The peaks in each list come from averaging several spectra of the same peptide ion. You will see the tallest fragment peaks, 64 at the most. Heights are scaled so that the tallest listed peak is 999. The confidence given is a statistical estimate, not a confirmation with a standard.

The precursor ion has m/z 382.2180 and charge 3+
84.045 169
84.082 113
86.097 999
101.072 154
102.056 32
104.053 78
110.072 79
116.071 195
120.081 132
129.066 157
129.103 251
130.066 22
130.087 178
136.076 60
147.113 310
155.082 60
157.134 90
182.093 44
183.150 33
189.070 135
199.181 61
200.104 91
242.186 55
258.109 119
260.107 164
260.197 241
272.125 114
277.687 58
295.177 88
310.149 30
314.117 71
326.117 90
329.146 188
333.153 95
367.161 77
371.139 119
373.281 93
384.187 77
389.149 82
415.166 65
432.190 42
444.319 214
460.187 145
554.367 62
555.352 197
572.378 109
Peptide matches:
1. MGAEAIQALLK | 0.99
PTMs: none; Molecular formula: C50H89N13O15S; Species: Escherichia coli; Order not fixed by the main ion series: M1-G2
Marked peaks:
84.045,Imm-E-H2O
84.082,Imm-K-NH3
86.097,Imm-L/I
101.072,Imm-Q
102.056,Imm-E
104.053,Imm-M
129.066,int GA
129.103,y1-H2O
130.087,y1-NH3
147.113,y1
189.070,b2
200.104,int QA
242.186,y2-H2O
258.109,int GAE
260.107,b3
260.197,y2
272.125,int AEA
329.146,int GAEA
371.139,b4-H2O
373.281,y3
389.149,b4
432.190,a5
444.319,y4
460.187,b5
555.352,y5-NH3
572.378,y5

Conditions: Source organism: Escherichia coli. The spectra were recorded with HCD fragmentation.